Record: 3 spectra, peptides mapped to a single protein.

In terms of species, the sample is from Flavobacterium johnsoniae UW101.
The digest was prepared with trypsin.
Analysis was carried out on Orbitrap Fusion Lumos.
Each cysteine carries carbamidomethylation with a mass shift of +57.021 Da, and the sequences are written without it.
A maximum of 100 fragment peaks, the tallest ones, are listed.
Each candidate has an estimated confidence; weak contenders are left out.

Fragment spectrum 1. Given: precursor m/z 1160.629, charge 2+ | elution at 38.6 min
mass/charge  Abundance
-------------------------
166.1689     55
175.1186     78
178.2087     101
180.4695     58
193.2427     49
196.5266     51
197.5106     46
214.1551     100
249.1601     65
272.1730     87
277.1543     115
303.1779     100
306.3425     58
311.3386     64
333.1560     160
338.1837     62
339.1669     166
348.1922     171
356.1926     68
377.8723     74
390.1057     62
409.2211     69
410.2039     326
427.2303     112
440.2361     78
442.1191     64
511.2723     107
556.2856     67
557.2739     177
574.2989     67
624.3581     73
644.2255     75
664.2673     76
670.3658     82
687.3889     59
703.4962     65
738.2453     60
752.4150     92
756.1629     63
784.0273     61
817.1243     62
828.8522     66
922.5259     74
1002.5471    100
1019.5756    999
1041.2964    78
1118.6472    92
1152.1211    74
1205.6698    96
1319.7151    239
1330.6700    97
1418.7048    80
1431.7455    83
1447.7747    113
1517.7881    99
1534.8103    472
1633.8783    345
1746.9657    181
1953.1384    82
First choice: QINAFIVSQNSVPGIQLAHAGR (confidence 99%)
Labelled peaks:
- 175.12: y1
- 214.16: a2
- 303.18: y3
- 333.16: int. NAF
- 338.18: b3-H2O
- 339.17: b3-NH3
- 356.19: b3
- 409.22: b4-H2O
- 410.20: b4-NH3
- 427.23: b4
- 440.24: y4
- 511.27: y5
- 556.29: b5-H2O
- 557.27: b5-NH3
- 574.30: b5
- 624.36: y6
- 687.39: b6
- 752.42: y7
- 922.53: y9
- 1002.55: y10-NH3
- 1019.58: y10
- 1118.65: y11
- 1152.12: parent-NH3^2
- 1205.67: y12
- 1319.72: y13
- 1447.77: y14
- 1517.79: y15-NH3
- 1534.81: y15
- 1633.88: y16
- 1746.97: y17

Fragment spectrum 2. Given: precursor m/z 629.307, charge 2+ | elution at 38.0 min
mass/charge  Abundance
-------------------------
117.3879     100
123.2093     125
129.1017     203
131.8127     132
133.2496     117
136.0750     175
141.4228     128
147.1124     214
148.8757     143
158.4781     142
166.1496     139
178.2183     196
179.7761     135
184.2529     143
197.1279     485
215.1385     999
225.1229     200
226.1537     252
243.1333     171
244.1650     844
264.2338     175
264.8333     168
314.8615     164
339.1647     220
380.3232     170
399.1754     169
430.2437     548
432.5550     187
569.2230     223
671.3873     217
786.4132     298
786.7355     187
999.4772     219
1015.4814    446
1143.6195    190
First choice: ELNDDIQWPK (confidence 99%)
Labelled peaks:
- 129.10: y1-H2O
- 147.11: y1
- 215.14: a2
- 225.12: b2-H2O
- 226.15: y2-H2O
- 243.13: b2
- 244.17: y2
- 339.16: b3-H2O
- 430.24: y3
- 569.22: b5-H2O
- 671.39: y5
- 786.41: y6
- 1015.48: y8

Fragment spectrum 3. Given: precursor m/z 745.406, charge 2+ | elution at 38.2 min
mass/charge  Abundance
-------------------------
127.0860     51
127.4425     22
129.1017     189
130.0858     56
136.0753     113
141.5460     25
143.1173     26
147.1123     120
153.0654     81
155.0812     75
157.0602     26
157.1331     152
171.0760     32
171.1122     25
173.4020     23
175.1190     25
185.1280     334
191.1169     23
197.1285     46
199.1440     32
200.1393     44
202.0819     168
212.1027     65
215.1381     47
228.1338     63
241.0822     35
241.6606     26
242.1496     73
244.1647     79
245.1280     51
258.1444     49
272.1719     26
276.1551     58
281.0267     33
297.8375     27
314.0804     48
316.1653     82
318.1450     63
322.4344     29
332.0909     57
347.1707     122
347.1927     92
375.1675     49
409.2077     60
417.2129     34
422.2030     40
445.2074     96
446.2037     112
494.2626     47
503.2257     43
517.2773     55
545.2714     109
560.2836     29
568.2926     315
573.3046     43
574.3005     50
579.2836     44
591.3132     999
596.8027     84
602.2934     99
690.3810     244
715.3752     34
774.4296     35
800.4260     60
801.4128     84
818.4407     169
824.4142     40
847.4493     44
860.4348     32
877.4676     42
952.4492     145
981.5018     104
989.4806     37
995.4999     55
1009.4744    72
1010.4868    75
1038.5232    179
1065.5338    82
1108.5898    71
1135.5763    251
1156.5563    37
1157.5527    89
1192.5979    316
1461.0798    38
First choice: IAIGPGYQVPFAEK (confidence 99%)
Labelled peaks:
- 127.09: int. GP-CO
- 129.10: y1-H2O
- 130.09: y1-NH3
- 136.08: Y immonium
- 143.12: int. IG-CO
- 147.11: y1
- 155.08: int. GP
- 157.13: a2
- 171.11: int. IG
- 185.13: b2
- 197.13: int. VP
- 200.14: int. QV-CO
- 212.10: int. GPG
- 228.13: int. QV
- 242.15: int. AIG
- 245.13: int. PF
- 258.14: y2-H2O
- 276.16: y2
- 316.17: int. PFA
- 318.15: int. PGY
- 347.19: y3
- 375.17: int. GPGY
- 445.21: int. PFAE
- 446.20: int. PGYQ
- 494.26: y4
- 545.27: int. PGYQV
- 568.29: y10^2
- 573.30: y5-H2O
- 591.31: y5
- 596.80: y11^2
- 690.38: y6
- 800.43: b8
- 801.41: y7-NH3
- 818.44: y7
- 981.50: y8
- 1038.52: y9
- 1135.58: y10
- 1192.60: y11

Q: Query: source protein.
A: NADH:flavin oxidoreductase/NADH oxidase (Fjoh_1165, A5FKS1).

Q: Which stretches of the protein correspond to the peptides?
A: QINAFIVSQNSVPGIQLAHAGR (85-106), IAIGPGYQVPFAEK (275-288), ELNDDIQWPK (340-349).

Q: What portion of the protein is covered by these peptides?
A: They cover 13% of the protein, 46 of its 356 residues.